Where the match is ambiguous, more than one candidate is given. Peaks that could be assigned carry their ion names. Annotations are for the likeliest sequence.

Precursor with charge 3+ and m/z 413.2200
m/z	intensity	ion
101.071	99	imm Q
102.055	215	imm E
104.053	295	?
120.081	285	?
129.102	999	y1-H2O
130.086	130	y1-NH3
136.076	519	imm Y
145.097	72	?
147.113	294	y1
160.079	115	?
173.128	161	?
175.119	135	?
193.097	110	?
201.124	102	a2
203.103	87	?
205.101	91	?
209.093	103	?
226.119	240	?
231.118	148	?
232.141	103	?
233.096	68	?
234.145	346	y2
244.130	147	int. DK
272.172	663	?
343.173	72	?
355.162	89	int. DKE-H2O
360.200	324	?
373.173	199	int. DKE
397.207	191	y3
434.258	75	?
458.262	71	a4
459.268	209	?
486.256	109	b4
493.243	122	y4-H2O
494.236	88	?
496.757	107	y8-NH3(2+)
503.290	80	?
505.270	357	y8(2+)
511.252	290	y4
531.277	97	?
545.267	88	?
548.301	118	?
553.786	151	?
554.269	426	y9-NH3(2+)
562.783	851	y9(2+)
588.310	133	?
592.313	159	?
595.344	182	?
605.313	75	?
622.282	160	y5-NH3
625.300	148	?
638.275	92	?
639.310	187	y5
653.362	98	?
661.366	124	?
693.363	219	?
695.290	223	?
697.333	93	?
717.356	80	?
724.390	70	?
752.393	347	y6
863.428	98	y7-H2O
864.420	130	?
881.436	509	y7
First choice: IDKELQNYSK [0.99]
Elemental formula: C54H88N14O19 | Calculated monoisotopic mass: 1236.6350 Da | Precursor mass error: +2.5 ppm | Matched intensity: 55% | Bonds covered: 9 of 9 | From protein: Outer membrane assembly lipoprotein YfiO (Celly_3293, F0RF93) | Species: Cellulophaga lytica | Neutral mass: 1236.638 Da | Order not fixed by the main ion series: none
Likely interfering peptide: AKATFEEVQGR (3+), giving 175.119 y1 | 232.141 y2 | 360.200 y3 | 459.268 y4 | 588.310 y5 | 717.356 y6 | 864.420 y7

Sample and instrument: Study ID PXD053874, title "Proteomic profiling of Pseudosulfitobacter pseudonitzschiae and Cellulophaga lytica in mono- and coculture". The study's record names Cellulophaga lytica and Pseudosulfitobacter pseudonitzschiae. Recorded for this sample: material: cells from agar colonies; medium: RMAR agar (1.2% agar). Protease used: trypsin. Tandem mass spectra were obtained on Orbitrap Exploris 480 by means of HCD fragmentation.